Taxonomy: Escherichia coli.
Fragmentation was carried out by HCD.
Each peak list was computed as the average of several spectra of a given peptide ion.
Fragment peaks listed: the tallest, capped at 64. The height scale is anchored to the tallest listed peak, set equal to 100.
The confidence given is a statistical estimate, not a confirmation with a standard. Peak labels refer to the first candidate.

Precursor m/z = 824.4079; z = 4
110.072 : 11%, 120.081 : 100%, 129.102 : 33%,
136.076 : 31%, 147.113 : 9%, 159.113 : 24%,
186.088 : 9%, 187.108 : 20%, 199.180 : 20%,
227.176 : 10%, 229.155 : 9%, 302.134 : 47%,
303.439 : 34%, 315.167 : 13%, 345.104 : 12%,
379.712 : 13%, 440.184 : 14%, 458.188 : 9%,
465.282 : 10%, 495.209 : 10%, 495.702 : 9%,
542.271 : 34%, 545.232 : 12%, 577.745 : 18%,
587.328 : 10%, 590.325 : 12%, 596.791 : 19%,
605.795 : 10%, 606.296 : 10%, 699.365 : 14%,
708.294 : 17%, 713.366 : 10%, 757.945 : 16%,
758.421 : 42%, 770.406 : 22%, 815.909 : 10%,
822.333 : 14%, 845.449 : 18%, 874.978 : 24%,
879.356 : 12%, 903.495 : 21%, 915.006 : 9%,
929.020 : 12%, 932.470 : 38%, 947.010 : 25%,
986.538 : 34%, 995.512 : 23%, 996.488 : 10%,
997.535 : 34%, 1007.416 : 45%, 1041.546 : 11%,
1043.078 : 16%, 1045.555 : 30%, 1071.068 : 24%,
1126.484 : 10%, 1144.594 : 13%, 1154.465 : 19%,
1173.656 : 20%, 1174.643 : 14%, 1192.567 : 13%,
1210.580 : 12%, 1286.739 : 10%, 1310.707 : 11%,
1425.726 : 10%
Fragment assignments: 147.113 (y_1 +K), 1041.546 (y_10), 1310.707 (y_13 +GVL), 1425.726 (y_14 +D), 713.366 (y_14^2), 874.978 (y_17^2 +PLI), 903.495 (y_18^2 +G), 947.010 (y_19^2 +S), 997.535 (y_20^2 +T), 1071.068 (y_21^2 +F), 1144.594 (y_22^2 +F), 545.232 (b_5), 708.294 (b_6 +Y), 822.333 (b_7 +N), 879.356 (b_8 +G), 440.184 (b_8^2), 1007.416 (b_9 +Q), 1154.465 (b_10 +F), 577.745 (b_10^2), 129.102 (y_1-H2O), 915.006 (y_19-CH4SO^2), 495.209 (b_9-H2O^2), 495.702 (b_9-NH3^2), 1126.484 (a_10), 120.081 (Imm-F), 136.076 (Imm-Y)
Match: DRGDTYNGQFFTSGPLIDGVLGM(ox)KAYGSLAK, probable
Calculated mass: 3293.6027 Da
Protein's organism: Escherichia coli